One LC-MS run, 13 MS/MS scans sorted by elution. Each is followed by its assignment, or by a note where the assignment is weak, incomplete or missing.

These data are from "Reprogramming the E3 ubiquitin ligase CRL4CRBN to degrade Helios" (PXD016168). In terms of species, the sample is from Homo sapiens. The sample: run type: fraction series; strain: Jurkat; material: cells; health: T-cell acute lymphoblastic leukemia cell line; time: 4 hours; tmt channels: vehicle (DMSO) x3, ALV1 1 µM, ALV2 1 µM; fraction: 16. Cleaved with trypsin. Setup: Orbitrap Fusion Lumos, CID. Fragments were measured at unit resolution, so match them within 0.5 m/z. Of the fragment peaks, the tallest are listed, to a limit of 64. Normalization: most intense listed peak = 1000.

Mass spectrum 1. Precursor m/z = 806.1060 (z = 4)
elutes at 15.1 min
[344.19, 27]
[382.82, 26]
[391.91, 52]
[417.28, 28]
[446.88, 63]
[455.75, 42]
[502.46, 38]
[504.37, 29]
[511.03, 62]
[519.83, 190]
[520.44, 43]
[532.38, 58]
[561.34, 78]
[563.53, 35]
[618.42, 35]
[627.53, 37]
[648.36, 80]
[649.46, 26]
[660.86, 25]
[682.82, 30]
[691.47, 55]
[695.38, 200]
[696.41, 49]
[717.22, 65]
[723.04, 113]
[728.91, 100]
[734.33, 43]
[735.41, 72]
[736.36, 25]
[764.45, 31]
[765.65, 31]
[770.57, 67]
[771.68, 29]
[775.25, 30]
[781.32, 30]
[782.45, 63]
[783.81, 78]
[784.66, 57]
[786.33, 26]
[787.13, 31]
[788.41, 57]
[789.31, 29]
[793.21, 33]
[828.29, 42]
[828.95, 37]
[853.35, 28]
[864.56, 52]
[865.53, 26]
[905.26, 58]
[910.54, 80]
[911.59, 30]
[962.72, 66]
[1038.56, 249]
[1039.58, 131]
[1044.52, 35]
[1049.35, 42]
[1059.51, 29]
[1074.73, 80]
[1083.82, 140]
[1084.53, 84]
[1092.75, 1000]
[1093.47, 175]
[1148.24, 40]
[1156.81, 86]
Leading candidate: (tmt)-QSSYSQQPYNN(deam)QGQQQNM(ox)ESSGSQGGR - 40%; (tmt)-QSSYSQQPYN(deam)NQGQQQNM(ox)ESSGSQGGR - 25%; (tmt)-QSSYSQQPYNNQ(deam)GQQQNM(ox)ESSGSQGGR - 15%; (tmt)-QSSYSQQPYNNQGQQQN(deam)M(ox)ESSGSQGGR - 5%
Protein's organism: Homo sapiens
Annotation (top candidate): y6 at 561.34, y7 +S at 648.36, y8 +S at 735.41, y9 +E at 864.56, y13^2+ at 691.47, y20^2+ at 1092.75, y21^2+ +Q at 1156.81, b3 +(tmt)-QSS at 532.38, b4 +Y at 695.38, b5 +S at 782.45, b6 +Q at 910.54, b7 +Q at 1038.56, b7^2+ at 519.83, y20-H2O^2+ or y20-NH3^2+ at 1083.82, y7 isotope at 649.46, b4 isotope at 696.41, y8 isotope at 736.36, y9 isotope at 865.53, b6 isotope at 911.59, b7 isotope at 1039.58

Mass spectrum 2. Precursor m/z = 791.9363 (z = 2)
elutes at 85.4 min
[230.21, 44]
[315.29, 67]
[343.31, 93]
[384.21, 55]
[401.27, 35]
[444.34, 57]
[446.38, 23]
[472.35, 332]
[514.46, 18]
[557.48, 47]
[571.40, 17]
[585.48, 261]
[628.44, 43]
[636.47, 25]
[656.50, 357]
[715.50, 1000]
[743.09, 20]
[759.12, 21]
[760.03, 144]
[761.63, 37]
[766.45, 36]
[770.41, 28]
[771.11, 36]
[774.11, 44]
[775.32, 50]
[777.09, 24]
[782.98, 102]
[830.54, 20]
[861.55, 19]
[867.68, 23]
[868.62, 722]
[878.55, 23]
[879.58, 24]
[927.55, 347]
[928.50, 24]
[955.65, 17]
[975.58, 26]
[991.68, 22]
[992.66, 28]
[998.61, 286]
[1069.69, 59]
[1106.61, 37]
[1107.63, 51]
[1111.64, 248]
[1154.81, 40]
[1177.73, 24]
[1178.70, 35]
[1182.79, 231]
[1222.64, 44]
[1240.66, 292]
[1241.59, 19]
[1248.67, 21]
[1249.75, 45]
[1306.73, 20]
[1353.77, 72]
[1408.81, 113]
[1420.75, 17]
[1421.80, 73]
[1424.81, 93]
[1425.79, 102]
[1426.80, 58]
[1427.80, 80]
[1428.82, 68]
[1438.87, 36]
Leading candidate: (tmt)-IQ(deam)IAPDSGGLPER - 99%
Mods: a TMT 6/10/11-plex tag on the N-terminus and deamidation on Q2 | Precursor error: +1.0 ppm | Bond coverage: 11 of 12 | Protein's organism: Homo sapiens
Annotation: y3 +PER at 401.27, y4 +L at 514.46, y5 +G at 571.40, y7 +SG at 715.50, y8 +D at 830.54, y9 +P at 927.55, y10 +A at 998.61, y11 +I at 1111.64, y12 +Q(deam) at 1240.66, b1 +(tmt)-I at 343.31, b2 +Q(deam) at 472.35, b3 +I at 585.48, b4 +A at 656.50, b6 +PD at 868.62, b7 +S at 955.65, b9 +GG at 1069.69, b10 +L at 1182.79, b12 +PE at 1408.81, y3-NH3 at 384.21, y12-H2O at 1222.64, a2 at 444.34, a3 at 557.48, a10 at 1154.81, precursor-H2O^2+ at 782.98, y9 isotope at 928.50, y12 isotope at 1241.59

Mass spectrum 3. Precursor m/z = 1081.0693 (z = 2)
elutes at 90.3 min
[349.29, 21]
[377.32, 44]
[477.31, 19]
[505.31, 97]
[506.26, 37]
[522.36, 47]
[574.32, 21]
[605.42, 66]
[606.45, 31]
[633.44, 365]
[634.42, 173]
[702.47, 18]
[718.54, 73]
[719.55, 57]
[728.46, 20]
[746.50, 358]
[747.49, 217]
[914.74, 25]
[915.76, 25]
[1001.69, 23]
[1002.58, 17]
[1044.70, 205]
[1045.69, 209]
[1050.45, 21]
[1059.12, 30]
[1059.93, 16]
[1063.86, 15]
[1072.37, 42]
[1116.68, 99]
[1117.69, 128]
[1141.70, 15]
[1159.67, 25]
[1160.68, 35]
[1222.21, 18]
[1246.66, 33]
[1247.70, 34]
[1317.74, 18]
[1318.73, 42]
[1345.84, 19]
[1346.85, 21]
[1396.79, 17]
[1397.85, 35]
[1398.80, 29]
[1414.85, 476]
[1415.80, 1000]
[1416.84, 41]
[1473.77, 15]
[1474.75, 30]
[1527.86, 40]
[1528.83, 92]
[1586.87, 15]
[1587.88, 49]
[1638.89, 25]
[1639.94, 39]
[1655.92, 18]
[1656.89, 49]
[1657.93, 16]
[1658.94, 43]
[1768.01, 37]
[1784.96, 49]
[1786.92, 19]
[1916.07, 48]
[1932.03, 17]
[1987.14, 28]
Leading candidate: (tmt)-FQQIPASDTQQLAQEAR picked at isotope +1 - 55%; (tmt)-FQQ(deam)IPASDTQQLAQEAR - 15%; (tmt)-FQQIPASDTQQ(deam)LAQEAR - 10%; (tmt)-FQQIPASDTQ(deam)QLAQEAR - 10%
Protein's organism: Homo sapiens
Annotation (top candidate): y5 at 574.32, y9 at 1044.70, y10 +D at 1159.67, y11 +S at 1246.66, y13 +PA at 1414.85, y14 +I at 1527.86, y15 +Q at 1655.92, b1 +(tmt)-F at 377.32, b2 +Q at 505.31, b3 +Q at 633.44, b4 +I at 746.50, b6 +PA at 914.74, b7 +S at 1001.69, b8 +D at 1116.68, b10 +TQ at 1345.84, b11 +Q at 1473.77, b12 +L at 1586.87, b13 +A at 1657.93, y10-H2O at 1141.70, y13-H2O at 1396.79, y13-NH3 at 1397.85, y15-NH3 at 1638.89, b4-H2O at 728.46, b13-H2O at 1639.94, b14-H2O at 1768.01, a1 at 349.29, a3 at 605.42, a4 at 718.54, b2 isotope at 506.26, b3 isotope at 634.42, b4 isotope at 747.49, b7 isotope at 1002.58, y13-NH3 isotope at 1398.80

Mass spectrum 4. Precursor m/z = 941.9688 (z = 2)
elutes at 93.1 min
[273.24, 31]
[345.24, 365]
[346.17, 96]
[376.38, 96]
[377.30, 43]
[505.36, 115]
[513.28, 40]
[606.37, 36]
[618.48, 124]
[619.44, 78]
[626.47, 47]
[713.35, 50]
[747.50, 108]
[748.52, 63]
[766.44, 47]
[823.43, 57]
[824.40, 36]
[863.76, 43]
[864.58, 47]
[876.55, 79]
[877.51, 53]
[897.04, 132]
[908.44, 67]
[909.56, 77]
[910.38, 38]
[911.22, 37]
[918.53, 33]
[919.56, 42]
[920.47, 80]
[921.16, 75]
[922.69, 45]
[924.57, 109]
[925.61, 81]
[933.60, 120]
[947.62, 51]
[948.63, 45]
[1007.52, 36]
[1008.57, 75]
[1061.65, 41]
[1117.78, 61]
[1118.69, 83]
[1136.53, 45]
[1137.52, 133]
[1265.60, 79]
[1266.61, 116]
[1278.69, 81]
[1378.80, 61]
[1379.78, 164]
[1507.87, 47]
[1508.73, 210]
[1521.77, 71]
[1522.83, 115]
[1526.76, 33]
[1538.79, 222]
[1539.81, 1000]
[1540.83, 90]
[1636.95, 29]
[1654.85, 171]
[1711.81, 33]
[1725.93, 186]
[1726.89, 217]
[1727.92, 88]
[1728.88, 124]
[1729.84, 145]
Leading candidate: (tmt)-N(deam)C(cam)TC(cam)GLAEELEK(tmt) - 98%
Mods: a TMT 6/10/11-plex tag on the N-terminus, deamidation on N1, carbamidomethylation on C2, carbamidomethylation on C4 and a TMT 6/10/11-plex tag on K12 | Precursor error: +0.7 ppm | Bond coverage: 9 of 11 | Protein's organism: Homo sapiens
Annotation: y1 +K(tmt) at 376.38, y3 +LE at 618.48, y4 +E at 747.50, y5 +E at 876.55, y6 +A at 947.62, y8 +GL at 1117.78, y11 +C(cam)TC(cam) at 1538.79, b1 +(tmt)-N(deam) at 345.24, b3 +C(cam)T at 606.37, b4 +C(cam) at 766.44, b5 +G at 823.43, b7 +LA at 1007.52, b8 +E at 1136.53, b9 +E at 1265.60, b11 +LE at 1507.87, y11-NH3 at 1521.77, b6-H2O at 918.53, b6-NH3 at 919.56, a6 at 908.44, y2 or b2 at 505.36, y4 isotope at 748.52, b5 isotope at 824.40, y5 isotope at 877.51

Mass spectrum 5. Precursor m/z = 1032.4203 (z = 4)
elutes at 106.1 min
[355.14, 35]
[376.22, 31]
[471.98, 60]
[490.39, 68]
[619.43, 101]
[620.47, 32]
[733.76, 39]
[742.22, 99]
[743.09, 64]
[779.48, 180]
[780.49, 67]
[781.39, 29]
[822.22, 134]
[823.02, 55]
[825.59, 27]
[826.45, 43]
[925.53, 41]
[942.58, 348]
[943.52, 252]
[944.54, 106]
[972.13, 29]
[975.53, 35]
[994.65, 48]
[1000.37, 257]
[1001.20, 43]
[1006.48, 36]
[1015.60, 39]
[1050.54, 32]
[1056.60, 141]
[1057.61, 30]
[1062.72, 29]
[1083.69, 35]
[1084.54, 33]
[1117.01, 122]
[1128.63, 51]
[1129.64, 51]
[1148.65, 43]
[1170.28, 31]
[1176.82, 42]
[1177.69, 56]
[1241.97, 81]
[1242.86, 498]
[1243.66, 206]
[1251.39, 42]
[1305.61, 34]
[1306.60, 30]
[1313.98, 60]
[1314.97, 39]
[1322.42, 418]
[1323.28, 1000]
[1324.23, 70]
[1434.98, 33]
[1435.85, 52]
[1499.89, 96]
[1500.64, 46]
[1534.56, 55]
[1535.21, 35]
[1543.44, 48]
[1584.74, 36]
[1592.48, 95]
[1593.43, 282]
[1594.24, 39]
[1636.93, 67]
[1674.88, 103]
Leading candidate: (tmt)-C(cam)EFC(cam)GC(cam)DFSGEAYESHEGMC(cam)PQ(deam)ESVYC(cam)ENK(tmt) picked at isotope +1 - 50%; (tmt)-C(cam)EFC(cam)GC(cam)DFSGEAYESHEGMC(cam)PQESVYC(cam)ENK(tmt) picked at isotope +2 - 40%
Protein's organism: Homo sapiens
Annotation (top candidate): y1 +K(tmt) at 376.22, y2 +N at 490.39, y3 +E at 619.43, y4 +C(cam) at 779.48, y5 +Y at 942.58, y5^2+ at 471.98, y7 +SV at 1128.63, y10^2+ +PQ(deam)E at 742.22, b4 at 826.45, b8 at 1305.61, b16^2+ at 1083.69, b19^2+ +EGM at 1241.97, b20^2+ +C(cam) at 1322.42, b23^2+ +PQ(deam)E at 1499.89, b25^2+ +SV at 1592.48, y5-NH3 at 925.53, y3 isotope at 620.47, y4 isotope at 780.49, y5 isotope at 943.52, b8 isotope at 1306.60

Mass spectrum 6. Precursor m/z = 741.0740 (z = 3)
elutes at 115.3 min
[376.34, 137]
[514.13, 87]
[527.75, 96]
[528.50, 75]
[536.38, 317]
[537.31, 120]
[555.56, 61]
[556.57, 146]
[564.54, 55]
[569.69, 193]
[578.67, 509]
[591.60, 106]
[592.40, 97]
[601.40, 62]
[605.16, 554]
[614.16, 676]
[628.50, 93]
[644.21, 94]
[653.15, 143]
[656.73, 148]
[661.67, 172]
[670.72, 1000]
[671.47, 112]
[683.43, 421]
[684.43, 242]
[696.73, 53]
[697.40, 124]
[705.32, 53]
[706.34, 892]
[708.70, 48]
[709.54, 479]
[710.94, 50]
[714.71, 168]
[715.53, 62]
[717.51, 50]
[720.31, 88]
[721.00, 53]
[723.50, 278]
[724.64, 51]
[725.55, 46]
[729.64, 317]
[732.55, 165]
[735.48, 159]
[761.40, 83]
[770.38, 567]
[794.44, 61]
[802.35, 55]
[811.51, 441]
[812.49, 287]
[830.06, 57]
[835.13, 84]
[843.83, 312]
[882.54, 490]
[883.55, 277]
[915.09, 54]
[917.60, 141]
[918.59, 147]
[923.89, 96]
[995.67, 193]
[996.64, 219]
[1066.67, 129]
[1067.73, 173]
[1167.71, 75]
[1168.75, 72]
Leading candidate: (tmt)-TAISISDHTALAQFC(cam)K(tmt) - 99%
Mods: a TMT 6/10/11-plex tag on the N-terminus, carbamidomethylation on C15 and a TMT 6/10/11-plex tag on K16 | Precursor error: +1.1 ppm | Bond coverage: 10 of 15 | Protein's organism: Homo sapiens | Cleavage: one end was not made by the enzyme
Annotation: y1 +K(tmt) at 376.34, y2 +C(cam) at 536.38, y3 +F at 683.43, y4 +Q at 811.51, y5 +A at 882.54, y6 +L at 995.67, y7 +A at 1066.67, y8 +T at 1167.71, y9^2+ +H at 653.15, b5 at 715.53, b7 +SD at 917.60, b8^2+ +H at 527.75, b9^2+ +T at 578.67, b10^2+ +A at 614.16, b11^2+ +L at 670.72, b12^2+ +A at 706.34, b13^2+ +Q at 770.38, b14^2+ +F at 843.83, b15^2+ +C(cam) at 923.89, y4-NH3 at 794.44, b11-H2O^2+ at 661.67, precursor-H2O^3+ at 735.48, y2 isotope at 537.31, y3 isotope at 684.43, y4 isotope at 812.49, y5 isotope at 883.55

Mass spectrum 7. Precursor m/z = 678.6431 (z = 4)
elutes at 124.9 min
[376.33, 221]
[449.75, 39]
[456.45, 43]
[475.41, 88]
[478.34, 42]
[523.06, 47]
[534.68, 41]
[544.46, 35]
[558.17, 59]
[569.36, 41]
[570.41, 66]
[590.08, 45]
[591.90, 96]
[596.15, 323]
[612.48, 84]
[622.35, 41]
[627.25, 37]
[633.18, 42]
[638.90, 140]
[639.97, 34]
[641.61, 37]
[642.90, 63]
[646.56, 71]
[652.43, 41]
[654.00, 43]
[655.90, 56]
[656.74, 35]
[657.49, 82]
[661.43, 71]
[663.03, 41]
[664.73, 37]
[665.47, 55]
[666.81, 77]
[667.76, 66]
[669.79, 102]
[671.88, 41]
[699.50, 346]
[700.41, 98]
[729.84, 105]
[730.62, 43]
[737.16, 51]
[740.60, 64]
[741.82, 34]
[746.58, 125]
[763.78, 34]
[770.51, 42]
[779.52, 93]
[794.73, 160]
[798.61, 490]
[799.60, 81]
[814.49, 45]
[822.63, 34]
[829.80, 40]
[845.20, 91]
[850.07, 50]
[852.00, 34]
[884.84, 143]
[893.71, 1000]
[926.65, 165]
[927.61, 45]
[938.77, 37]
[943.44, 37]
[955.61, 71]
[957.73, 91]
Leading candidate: IINEVK(tmt)PTEIYNLGAQSHVK(tmt) - 99%
Mods: a TMT 6/10/11-plex tag on K6 and a TMT 6/10/11-plex tag on K20 | Precursor error: +0.3 ppm | Bond coverage: 11 of 19 | Protein's organism: Homo sapiens
Annotation: y1 +K(tmt) at 376.33, y2 +V at 475.41, y3 +H at 612.48, y4 +S at 699.50, y7 +GAQ at 955.61, y9^2+ +NL at 591.90, y11^2+ +IY at 729.84, y12^2+ +E at 794.73, y13^2+ +T at 845.20, y14^2+ +P at 893.71, y14^3+ at 596.15, b5 at 569.36, b6 +K(tmt) at 926.65, b18^3+ at 746.58, b19^3+ +V at 779.52, y4 isotope at 700.41, b6 isotope at 927.61

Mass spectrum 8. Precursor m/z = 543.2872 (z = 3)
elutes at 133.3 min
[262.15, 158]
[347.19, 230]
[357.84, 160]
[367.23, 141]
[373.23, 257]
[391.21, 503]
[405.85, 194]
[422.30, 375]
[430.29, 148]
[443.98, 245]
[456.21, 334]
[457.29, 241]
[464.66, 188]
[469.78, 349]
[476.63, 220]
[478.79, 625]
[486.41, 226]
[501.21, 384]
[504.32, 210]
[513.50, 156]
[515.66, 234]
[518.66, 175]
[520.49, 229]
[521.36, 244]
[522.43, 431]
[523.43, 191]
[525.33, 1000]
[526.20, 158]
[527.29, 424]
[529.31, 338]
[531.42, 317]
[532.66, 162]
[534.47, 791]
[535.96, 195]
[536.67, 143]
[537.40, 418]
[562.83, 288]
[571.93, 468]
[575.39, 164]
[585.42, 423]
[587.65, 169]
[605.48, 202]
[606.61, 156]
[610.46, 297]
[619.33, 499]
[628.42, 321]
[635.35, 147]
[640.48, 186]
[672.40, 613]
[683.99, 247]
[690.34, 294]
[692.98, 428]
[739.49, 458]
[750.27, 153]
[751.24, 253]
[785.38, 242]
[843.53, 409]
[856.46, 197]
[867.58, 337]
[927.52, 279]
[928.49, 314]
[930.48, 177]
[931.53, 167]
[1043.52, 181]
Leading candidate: (tmt)-NLQEEID(-h2o)ALESR - 90%
Mods: a TMT 6/10/11-plex tag on the N-terminus and dehydration on D7 | Precursor error: -1.1 ppm | Bond coverage: 7 of 11 | Protein's organism: Homo sapiens
Annotation: y2 +SR at 262.15, y3 +E at 391.21, y4 +L at 504.32, y5 +A at 575.39, y6 +D(-h2o) at 672.40, y7 +I at 785.38, y9 +EE at 1043.52, y9^2+ at 522.43, b3 +(tmt)-NLQ at 585.42, b5 +EE at 843.53, b6^2+ +I at 478.79, b7^2+ +D(-h2o) at 527.29, b8^2+ +A at 562.83, b9^2+ +L at 619.33, b10^2+ +E at 683.99, y3-H2O at 373.23, y4-H2O at 486.41, b6-H2O^2+ at 469.78, b9-H2O^2+ at 610.46, precursor-H2O^3+ at 537.40

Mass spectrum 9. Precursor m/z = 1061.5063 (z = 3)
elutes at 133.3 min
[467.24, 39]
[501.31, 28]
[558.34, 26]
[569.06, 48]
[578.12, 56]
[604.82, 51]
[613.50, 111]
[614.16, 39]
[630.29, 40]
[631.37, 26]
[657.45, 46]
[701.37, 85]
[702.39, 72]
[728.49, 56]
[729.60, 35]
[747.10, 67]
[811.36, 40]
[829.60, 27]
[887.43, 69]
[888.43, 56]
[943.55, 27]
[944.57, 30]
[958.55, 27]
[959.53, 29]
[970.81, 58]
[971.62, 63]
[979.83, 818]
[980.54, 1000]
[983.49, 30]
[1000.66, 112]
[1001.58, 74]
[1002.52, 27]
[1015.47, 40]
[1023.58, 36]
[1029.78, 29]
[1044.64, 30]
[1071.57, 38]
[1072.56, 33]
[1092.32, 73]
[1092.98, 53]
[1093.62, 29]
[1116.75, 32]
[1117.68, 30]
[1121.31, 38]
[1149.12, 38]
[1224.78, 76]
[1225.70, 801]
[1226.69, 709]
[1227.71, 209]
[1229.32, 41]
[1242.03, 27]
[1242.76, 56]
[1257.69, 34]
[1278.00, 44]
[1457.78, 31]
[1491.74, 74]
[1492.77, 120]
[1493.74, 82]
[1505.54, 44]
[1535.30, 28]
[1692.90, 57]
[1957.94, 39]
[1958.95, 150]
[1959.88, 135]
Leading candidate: (tmt)-Q(deam)AQVATGGGPGAPPGSQPDYSAAWAEYYR - 65%; (tmt)-QAQ(deam)VATGGGPGAPPGSQPDYSAAWAEYYR - 35%
Protein's organism: Homo sapiens
Annotation (top candidate): y3 +YYR at 501.31, y4 +E at 630.29, y5 +A at 701.37, y6 +W at 887.43, y7 +A at 958.55, y12 at 1491.74, y17 at 1957.94, y17^2+ at 979.83, b3 +(tmt)-Q(deam)AQ at 558.34, b4 +V at 657.45, b5 +A at 728.49, b6 +T at 829.60, b8 +GG at 943.55, b9 +G at 1000.66, b12 +PGA at 1225.70, b12^2+ at 613.50, b9-NH3 at 983.49, b9 isotope at 1001.58, b12 isotope at 1226.69

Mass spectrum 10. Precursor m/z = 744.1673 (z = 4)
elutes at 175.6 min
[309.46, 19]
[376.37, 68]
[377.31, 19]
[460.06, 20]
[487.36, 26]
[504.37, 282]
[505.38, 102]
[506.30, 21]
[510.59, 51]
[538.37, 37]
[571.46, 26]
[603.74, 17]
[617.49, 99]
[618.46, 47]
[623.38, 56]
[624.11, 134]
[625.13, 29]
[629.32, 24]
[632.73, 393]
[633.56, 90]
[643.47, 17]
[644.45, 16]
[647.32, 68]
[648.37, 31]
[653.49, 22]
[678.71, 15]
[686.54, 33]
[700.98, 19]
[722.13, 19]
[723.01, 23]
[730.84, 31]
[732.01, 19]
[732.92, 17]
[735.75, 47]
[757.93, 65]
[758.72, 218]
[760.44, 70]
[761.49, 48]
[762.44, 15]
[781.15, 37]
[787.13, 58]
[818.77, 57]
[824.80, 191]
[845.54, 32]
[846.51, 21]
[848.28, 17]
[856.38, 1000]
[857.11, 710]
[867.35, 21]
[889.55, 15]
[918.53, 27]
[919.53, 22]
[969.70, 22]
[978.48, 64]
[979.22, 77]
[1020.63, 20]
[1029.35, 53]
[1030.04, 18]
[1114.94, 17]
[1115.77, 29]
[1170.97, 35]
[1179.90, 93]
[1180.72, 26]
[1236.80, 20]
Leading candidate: (tmt)-VIPSQEHLNGPLPVPFTN(deam)GEIQK(tmt) - 75%; (tmt)-VIPSQEHLN(deam)GPLPVPFTNGEIQK(tmt) - 15%
Protein's organism: Homo sapiens
Annotation (top candidate): y1 +K(tmt) at 376.37, y2 +Q at 504.37, y3 +I at 617.49, y6 +N(deam)GE at 918.53, y9^2+ +PFT at 632.73, y12^2+ +LPV at 787.13, b7 at 1020.63, b12^2+ at 757.93, b14^2+ +PV at 856.38, y2-NH3 at 487.36, b8-H2O at 1115.77, y1 isotope at 377.31, y2 isotope at 505.38, y3 isotope at 618.46

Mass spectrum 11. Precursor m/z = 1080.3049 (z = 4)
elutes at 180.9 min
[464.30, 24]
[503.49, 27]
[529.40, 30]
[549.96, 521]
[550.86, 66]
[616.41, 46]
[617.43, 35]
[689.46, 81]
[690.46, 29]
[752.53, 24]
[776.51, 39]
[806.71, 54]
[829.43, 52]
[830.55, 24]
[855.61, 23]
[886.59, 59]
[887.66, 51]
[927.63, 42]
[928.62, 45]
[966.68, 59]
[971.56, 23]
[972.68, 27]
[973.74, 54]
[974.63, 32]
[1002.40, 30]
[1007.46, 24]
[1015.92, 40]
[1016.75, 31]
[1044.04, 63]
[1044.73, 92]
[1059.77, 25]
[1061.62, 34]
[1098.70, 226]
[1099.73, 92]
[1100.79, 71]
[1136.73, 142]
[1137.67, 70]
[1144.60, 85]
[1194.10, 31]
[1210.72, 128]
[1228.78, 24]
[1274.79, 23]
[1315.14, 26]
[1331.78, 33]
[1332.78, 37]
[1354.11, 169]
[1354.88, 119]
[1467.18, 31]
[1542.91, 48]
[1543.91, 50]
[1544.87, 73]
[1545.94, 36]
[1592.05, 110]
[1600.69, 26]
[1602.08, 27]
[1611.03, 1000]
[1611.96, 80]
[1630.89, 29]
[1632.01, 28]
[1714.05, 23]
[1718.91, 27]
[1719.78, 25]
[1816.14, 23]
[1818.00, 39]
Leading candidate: (tmt)-SC(cam)SSISTALPQVNEDLVSLPHQ(deam)LPEASEPPQSPSEK(tmt) - 40%; (tmt)-SC(cam)SSISTALPQVNEDLVSLPHQLPEASEPPQSPSEK(tmt) picked at isotope +1 - 30%; (tmt)-SC(cam)SSISTALPQVN(deam)EDLVSLPHQLPEASEPPQSPSEK(tmt) - 5%
Annotation (top candidate): y4 at 689.46, y5 +S at 776.51, y8 +PPQ at 1098.70, y8^2+ at 549.96, y15^2+ at 927.63, y17^2+ +PH at 1044.73, y19^2+ +SL at 1144.60, y27^2+ at 1592.05, b9 at 1136.73, b18^2+ at 1059.77, b23^2+ at 1354.11, b28^2+ at 1611.03, y6-H2O at 886.59, y9-NH3 at 1210.72, y4 isotope at 690.46, y8 isotope at 1099.73, b9 isotope at 1137.67

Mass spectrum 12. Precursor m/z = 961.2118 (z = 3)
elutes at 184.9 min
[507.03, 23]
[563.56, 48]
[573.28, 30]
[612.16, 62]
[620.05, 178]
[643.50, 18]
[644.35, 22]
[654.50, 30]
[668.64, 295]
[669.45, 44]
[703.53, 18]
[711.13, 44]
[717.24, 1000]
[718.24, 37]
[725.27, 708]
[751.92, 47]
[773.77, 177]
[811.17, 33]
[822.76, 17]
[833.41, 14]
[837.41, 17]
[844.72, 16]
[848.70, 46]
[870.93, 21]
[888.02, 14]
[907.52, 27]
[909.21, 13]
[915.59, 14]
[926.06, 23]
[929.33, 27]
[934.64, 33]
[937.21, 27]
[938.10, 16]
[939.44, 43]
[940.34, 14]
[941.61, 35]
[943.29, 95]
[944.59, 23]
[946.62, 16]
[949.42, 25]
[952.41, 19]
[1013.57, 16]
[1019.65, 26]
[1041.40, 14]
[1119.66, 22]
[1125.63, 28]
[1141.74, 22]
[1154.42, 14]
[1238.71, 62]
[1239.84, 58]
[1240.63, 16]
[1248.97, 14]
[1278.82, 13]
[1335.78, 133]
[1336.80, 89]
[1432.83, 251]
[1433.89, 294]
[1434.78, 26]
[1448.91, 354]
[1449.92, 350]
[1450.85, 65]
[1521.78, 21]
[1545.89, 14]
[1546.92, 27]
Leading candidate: (tmt)-RNPNATELPLLPPPPSLPTIGAETR picked at isotope +1 - 35%; (tmt)-RNPN(deam)ATELPLLPPPPSLPTIGAETR - 25%; (tmt)-RN(deam)PNATELPLLPPPPSLPTIGAETR - 25%
Protein's organism: Homo sapiens
Annotation (top candidate): y11 at 1141.74, y12^2+ +P at 620.05, y14 +PP at 1432.83, y14^2+ at 717.24, b7^2+ at 507.03, b8 +L at 1125.63, b8^2+ at 563.56, b11 +PLL at 1448.91, b11^2+ at 725.27, y18-H2O^2+ at 926.06, y13^2+ or b10^2+ at 668.64, y15^2+ or b12^2+ at 773.77, y13 or b10 at 1335.78, b11 isotope at 1449.92

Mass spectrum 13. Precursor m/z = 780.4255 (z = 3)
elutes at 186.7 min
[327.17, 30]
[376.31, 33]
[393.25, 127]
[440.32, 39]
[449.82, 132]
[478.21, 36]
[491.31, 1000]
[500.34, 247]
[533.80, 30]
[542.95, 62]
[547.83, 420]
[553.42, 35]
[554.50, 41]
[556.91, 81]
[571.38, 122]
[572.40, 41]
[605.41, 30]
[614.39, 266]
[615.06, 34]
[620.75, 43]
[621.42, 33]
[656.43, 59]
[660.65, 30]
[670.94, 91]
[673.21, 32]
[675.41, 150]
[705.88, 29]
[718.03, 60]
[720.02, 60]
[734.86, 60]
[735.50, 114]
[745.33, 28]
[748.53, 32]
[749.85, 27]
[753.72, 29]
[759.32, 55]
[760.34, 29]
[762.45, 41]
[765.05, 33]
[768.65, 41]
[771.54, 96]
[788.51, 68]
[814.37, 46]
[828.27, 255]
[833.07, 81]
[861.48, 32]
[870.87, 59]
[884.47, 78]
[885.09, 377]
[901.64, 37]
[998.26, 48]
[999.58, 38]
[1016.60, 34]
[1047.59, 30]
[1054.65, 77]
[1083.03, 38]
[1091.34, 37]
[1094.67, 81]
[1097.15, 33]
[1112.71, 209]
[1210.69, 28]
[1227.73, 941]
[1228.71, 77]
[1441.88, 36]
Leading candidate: (tmt)-TTSHELTIPNDLIGC(cam)IIGR - 99%
Mods: a TMT 6/10/11-plex tag on the N-terminus and carbamidomethylation on C15 | Precursor error: +1.2 ppm | Bond coverage: 12 of 18 | Protein's organism: Homo sapiens | Cleavage: one end was not made by the enzyme
Annotation: y6 at 675.41, y7 +I at 788.51, y8 +L at 901.64, y9 +D at 1016.60, y11 +PN at 1227.73, y11^2+ at 614.39, y12^2+ +I at 670.94, y13 +T at 1441.88, b4 at 656.43, b5^2+ +E at 393.25, b6^2+ +L at 449.82, b7 +T at 999.58, b8 +I at 1112.71, b11^2+ +PND at 720.02, b13^2+ +LI at 833.07, b14^2+ +G at 861.48, b16^2+ +C(cam)I at 998.26, b17^2+ +I at 1054.65, y4-H2O at 440.32, y7-NH3 at 771.54, b8-H2O at 1094.67, b8-H2O^2+ at 547.83, a3 at 491.31, b7^2+ or y9-NH3^2+ at 500.34, b8^2+ or y10-H2O^2+ at 556.91, y11 isotope at 1228.71